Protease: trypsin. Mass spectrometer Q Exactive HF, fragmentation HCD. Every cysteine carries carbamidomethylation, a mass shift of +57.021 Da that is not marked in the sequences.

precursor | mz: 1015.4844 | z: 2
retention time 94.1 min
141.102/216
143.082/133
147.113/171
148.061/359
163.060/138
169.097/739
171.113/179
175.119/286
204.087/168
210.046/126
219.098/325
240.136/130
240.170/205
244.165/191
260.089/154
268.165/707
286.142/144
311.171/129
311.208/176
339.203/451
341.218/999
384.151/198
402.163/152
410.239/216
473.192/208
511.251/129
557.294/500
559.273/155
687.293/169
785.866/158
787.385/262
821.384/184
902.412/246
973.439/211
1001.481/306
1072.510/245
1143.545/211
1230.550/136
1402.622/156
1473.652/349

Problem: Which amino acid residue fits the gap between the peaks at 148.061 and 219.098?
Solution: Observed difference: 71.037. Matching residue: alanine (A). Residue mass: 71.037.

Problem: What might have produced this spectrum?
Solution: SKVEDEVDVAASGDAPAVAAE [high, 99%]

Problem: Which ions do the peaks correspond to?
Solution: {"y1": 148.061, "y2": 219.098, "internal-APA": 240.136, "internal-SGD": 260.089, "internal-PAV": 268.165, "internal-DVA": 286.142, "internal-APAV": 339.203, "internal-PAVAA": 410.239, "y6": 557.294, "b5": 559.273, "b16++": 785.866, "b7": 787.385, "b17++": 821.384, "b8": 902.412, "b9": 1001.481, "b10": 1072.510, "b11": 1143.545, "b14": 1402.622}

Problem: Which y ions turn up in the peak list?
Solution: y1, y2 and y6.

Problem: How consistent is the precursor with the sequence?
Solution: Calculated m/z: 1015.4817; error: +2.7 ppm.

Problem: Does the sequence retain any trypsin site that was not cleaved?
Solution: Number missed: 1, directly after K2.